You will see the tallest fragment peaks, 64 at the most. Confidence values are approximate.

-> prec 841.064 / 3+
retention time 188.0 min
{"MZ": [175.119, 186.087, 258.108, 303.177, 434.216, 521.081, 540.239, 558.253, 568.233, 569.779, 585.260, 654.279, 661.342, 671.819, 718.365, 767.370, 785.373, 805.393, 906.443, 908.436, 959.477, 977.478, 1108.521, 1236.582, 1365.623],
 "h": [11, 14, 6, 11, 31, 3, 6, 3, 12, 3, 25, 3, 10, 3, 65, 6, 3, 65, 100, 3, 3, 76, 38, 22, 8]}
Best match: NANDGISIAQTAEGAMATSGNIMQR
Confidence: very strong, 99%
Chemical formula: C100H169N33O39S2
Calculated mass: 2520.1697 Da
Bond coverage: 14 of 24
Precursor neutral mass: 2520.170 Da
Stretches of unproven order: N1-A2, N3-I6, S7-I8, A9-A12, G14-A15, N21-I22
Interpreted peaks: y1 (175.119), b2 (186.087), int AEG (258.108), y2 (303.177), y3 (434.216), b6-NH3 (568.233), b6 (585.260), b7-H2O (654.279), y5 (661.342), y6 (718.365), b8-H2O (767.370), b8 (785.373), y7 (805.393), y8 (906.443), y9-H2O (959.477), y9 (977.478), y10 (1108.521), y12 (1236.582), y13 (1365.623)

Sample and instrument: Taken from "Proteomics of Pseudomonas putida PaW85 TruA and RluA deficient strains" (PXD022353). The sample material stems from Pseudomonas putida KT2440. Conditions of this sample: strain: PaW85 (KT2440 isogenic); material: whole cells; genotype: rluA deletion; medium: M9 glucose + casamino acids; time: mid-log phase. Enzyme: trypsin. The mass spectrometer used for acquisition was LTQ Orbitrap XL.